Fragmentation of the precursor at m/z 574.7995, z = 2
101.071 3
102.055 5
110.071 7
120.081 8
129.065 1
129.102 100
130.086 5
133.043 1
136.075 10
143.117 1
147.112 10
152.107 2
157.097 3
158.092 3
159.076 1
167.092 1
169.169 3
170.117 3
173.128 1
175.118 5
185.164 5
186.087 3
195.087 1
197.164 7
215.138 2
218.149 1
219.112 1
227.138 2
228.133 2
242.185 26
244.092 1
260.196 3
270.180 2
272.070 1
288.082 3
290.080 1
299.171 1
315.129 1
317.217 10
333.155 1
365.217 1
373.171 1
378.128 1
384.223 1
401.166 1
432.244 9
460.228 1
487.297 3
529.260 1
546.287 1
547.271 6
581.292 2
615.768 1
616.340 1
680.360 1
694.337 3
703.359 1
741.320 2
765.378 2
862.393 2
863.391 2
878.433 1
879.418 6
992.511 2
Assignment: [+57.0215]-VINAFDDGLK (high)
Chemical formula: C51H81N13O17; Error: -2.5 ppm; Matched intensity: 72%; Bonds covered: 9 of 9; Precursor neutral mass: 1147.584 Da
Fragment ions:
101.071 3 ?
102.055 5 ?
110.071 7 ?
120.081 8 immonium F
129.065 1 ?
129.102 100 a1+
130.086 5 y1-NH3+
133.043 1 ?
136.075 10 ?
143.117 1 ?
147.112 10 y1+
152.107 2 ?
157.097 3 b1+
158.092 3 internal-NA-CO
159.076 1 ?
167.092 1 ?
169.169 3 ?
170.117 3 ?
173.128 1 ?
175.118 5 ?
185.164 5 ?
186.087 3 internal-NA
195.087 1 ?
197.164 7 ?
215.138 2 ?
218.149 1 ?
219.112 1 internal-AF
227.138 2 ?
228.133 2 internal-IN
242.185 26 a2+
244.092 1 ?
260.196 3 y2+
270.180 2 b2+
272.070 1 ?
288.082 3 internal-DDG
290.080 1 ?
299.171 1 internal-INA
315.129 1 ?
317.217 10 y3+
333.155 1 internal-NAF
365.217 1 ?
373.171 1 ?
378.128 1 internal-FDD
384.223 1 b3+
401.166 1 internal-DDGL
432.244 9 y4+
460.228 1 ?
487.297 3 ?
529.260 1 y5-H2O+
546.287 1 ?
547.271 6 y5+
581.292 2 ?
615.768 1 ?
616.340 1 ?
680.360 1 ?
694.337 3 y6+
703.359 1 ?
741.320 2 ?
765.378 2 y7+
862.393 2 y8-NH3+
863.391 2 ?
878.433 1 ?
879.418 6 y8+
992.511 2 y9+

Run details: Species: Rattus norvegicus. Scent marks, urine or clitoral gland extracts diluted in 25 mM ammonium bicarbonate, in-solution trypsin digestion; nanoLC C18 (50 cm) 3-40% acetonitrile gradient, Q Exactive or Q Exactive HF, DDA top-10 HCD, label-free quantification. The sample: method: nanoLC-MS/MS, data-dependent acquisition, label-free. Protease used: trypsin.